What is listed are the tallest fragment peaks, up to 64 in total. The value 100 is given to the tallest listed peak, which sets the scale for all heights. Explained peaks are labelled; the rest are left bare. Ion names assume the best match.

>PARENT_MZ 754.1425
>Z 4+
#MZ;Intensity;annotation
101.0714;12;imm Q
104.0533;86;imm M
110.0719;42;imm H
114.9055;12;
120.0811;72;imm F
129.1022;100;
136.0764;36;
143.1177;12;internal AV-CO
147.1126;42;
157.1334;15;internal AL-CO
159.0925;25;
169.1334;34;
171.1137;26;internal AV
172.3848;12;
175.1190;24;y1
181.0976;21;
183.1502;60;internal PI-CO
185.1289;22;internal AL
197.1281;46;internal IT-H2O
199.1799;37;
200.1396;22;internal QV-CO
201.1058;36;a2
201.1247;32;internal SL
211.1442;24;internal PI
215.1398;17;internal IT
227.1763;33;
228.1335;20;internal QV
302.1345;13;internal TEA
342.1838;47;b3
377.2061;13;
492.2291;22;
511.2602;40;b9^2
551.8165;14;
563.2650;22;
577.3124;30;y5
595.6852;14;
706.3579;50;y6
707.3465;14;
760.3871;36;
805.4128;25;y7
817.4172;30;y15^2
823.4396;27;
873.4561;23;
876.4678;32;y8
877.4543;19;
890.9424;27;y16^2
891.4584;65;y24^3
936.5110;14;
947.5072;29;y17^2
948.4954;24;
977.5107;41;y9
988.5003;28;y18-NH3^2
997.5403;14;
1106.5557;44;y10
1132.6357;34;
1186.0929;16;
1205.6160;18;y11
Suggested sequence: MPITEALHQVLFN(+0.98)GQKVETAVESLMAR (55%) / MPITEALHQVLFNGQ(+0.98)KVETAVESLMAR (40%)
The peaks do not settle the modification site.
Source protein: Glycerol-3-phosphate dehydrogenase [NAD(P)+] (gpsA, P46919)
Protein positions: 301-327
Species: Bacillus subtilis

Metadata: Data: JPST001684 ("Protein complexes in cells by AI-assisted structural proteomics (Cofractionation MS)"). Sample organism: Bacillus subtilis subsp. subtilis str. 168. Experimental condition: strain: 168. The peptides come from proteins digested with trypsin. These spectra were measured on Q Exactive.